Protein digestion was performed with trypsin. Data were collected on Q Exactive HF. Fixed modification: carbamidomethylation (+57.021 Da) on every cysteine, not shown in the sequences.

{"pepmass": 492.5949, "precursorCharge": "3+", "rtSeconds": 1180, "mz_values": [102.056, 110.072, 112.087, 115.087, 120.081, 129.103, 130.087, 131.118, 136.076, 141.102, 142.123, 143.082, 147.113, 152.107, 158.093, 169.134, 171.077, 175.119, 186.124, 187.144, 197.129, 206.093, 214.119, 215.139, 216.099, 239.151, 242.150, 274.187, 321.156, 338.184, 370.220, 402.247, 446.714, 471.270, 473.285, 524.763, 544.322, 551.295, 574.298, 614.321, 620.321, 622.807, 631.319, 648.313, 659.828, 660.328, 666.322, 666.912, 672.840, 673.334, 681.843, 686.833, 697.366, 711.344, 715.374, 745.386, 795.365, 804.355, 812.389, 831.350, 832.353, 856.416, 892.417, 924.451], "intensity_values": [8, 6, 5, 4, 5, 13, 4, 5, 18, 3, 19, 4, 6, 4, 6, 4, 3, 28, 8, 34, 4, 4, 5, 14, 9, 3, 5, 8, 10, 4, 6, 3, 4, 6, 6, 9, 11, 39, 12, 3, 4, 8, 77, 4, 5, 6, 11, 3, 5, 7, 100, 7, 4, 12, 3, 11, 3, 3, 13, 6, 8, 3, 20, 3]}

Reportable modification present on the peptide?
Yes, modified as follows: deamidation on N8.

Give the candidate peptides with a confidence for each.
ITNVRPEN(deam)GGVYR
Conf.: near certain, 99%
Next best: none in contention

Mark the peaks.
681.843 y12²⁺, 631.319 y11²⁺, 551.295 y5, 187.144 a2, 175.119 y1, 892.417 y8, 136.076 imm Y, 215.139 b2, 574.298 y10²⁺, 666.322 y6, 321.156 y2-NH3, 216.099 internal TN, 524.763 y9²⁺, 186.124 internal NV-CO, 622.807 y11-NH3²⁺, 102.056 imm E, 673.334 y12-NH3²⁺, 370.220 internal NVR, 158.093 y1-NH3, 471.270 internal TNVR, 214.119 internal NV, 672.840 y12-H2O²⁺, 112.087 imm R-NH3, 338.184 y2, 446.714 y8²⁺, 197.129 b2-H2O, 795.365 y7

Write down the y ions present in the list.
y1, y2, y5, y6, y7, y8, y9, y10, y11 and y12.

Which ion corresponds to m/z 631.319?
m/z 631.319 = y11²⁺; the last 11 residues (NVRPENGGVYR), charge 2+.

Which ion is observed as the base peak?
m/z 681.843, ion y12²⁺, the last 12 residues (TNVRPENGGVYR), charge 2+.

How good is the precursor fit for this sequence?
With a calculated m/z of 492.5916, the error comes to +6.8 ppm.